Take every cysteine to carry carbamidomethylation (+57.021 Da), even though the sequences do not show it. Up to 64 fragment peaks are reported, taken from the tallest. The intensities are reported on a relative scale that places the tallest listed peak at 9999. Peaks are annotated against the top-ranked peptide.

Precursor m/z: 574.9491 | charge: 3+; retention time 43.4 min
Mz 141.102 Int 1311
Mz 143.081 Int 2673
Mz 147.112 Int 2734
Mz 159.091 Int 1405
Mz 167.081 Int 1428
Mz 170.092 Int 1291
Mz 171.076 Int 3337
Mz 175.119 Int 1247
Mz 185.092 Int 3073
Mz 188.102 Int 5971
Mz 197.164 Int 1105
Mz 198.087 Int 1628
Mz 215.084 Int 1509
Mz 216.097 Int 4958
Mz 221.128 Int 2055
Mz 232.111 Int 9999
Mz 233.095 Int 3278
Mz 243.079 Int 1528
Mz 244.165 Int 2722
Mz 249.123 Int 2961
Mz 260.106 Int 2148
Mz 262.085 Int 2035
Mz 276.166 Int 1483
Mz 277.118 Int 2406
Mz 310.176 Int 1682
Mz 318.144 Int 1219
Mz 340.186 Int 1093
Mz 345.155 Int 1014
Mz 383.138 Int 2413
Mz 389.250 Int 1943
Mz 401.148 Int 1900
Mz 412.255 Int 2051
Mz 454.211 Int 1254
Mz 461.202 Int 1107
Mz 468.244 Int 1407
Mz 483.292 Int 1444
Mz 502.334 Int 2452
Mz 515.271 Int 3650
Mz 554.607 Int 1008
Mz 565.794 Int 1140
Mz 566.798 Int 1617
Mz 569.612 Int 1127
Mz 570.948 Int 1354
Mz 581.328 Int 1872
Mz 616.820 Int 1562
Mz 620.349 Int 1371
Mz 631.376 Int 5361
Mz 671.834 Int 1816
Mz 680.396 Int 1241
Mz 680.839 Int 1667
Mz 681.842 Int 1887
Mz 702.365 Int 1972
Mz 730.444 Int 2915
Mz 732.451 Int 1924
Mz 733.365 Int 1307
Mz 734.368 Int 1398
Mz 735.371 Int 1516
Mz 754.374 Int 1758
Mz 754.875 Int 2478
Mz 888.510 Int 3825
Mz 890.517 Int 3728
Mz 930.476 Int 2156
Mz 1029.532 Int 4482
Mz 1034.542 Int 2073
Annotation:
  147.112 y1
  188.102 a2
  198.087 b2-18
  216.097 b2
  310.176 y2
  345.155 b3-18
  468.244 y4
  515.271 y9^2
  565.794 y10^2
  581.328 y5
  671.834 y12-18^2
  680.396 y6
  680.839 y12^2
  754.374 y13^2
  754.875 y13^2 13C
  1029.532 y9
Best candidate: NTFETTPDHVLSAYK
Confidence: 99%
Next best: n/a
Formula: C77H115N19O26
Calculated monoisotopic mass: 1721.8261 Da
Error: -0.3 ppm
Protein match: Phosphoribosylformylglycinamidine synthase (purL, Q8XA46)
Protein's organism: Escherichia coli
Residues whose order the peaks leave open: N1-T2, E4-T5, P7-H9, S12-A13

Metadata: The sample was sourced from Escherichia coli. Escherichia coli was grown in M9 medium with glucose at several 13C atom abundances (natural abundance up to 99%) to provide partially labelled proteomes for developing and testing Aerith, a software tool that simulates and visualises isotopic envelopes of labelled peptides and metabolites. A few 50% runs were re-acquired with different precursor isolation windows. Enzyme used for proteolysis: trypsin. Tandem mass spectra were obtained on Orbitrap Fusion by means of HCD fragmentation.